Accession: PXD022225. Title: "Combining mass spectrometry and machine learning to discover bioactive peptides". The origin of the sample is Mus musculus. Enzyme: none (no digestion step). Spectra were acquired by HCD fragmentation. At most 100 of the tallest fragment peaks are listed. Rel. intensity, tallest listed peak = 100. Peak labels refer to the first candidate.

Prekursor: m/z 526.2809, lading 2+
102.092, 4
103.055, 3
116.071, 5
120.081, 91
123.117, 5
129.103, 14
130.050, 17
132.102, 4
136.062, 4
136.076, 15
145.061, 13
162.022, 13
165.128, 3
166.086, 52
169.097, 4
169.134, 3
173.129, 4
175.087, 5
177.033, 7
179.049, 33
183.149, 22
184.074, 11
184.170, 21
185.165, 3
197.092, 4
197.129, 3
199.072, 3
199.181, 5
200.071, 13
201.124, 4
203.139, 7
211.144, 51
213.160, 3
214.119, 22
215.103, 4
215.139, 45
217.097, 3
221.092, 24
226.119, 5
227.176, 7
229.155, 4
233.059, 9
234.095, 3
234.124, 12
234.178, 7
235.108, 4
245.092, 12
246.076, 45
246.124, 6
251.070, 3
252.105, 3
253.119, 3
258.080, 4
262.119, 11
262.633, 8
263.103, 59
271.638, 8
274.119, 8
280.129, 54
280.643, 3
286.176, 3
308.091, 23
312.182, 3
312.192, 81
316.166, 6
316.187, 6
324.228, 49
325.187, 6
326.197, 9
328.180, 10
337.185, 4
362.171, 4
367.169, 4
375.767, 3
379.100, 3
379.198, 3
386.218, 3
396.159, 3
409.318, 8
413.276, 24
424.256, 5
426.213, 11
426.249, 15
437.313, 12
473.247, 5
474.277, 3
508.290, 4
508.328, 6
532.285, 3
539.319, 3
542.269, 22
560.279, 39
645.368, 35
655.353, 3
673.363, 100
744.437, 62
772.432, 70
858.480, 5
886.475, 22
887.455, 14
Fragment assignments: 166.086 (y1), 280.129 (y2), 379.198 (y3), 473.247 (b5), 560.279 (b6), 280.643 (b6²⁺), 673.363 (b7), 337.185 (b7²⁺), 772.432 (b8), 886.475 (b9), 262.119 (y2-H2O), 263.103 (y2-NH3), 362.171 (y3-NH3), 542.269 (b6-H2O), 271.638 (b6-H2O²⁺), 655.353 (b7-H2O), 328.180 (b7-H2O²⁺), 532.285 (a6), 645.368 (a7), 744.437 (a8), 858.480 (a9), 120.081 (imm F)
Rank 1: RSAGTSLVNF - confident
Modified residues: none
Error: +1.4 ppm
Bonds covered: 5 of 9
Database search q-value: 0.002
Order not shown by the fragments: R1-T5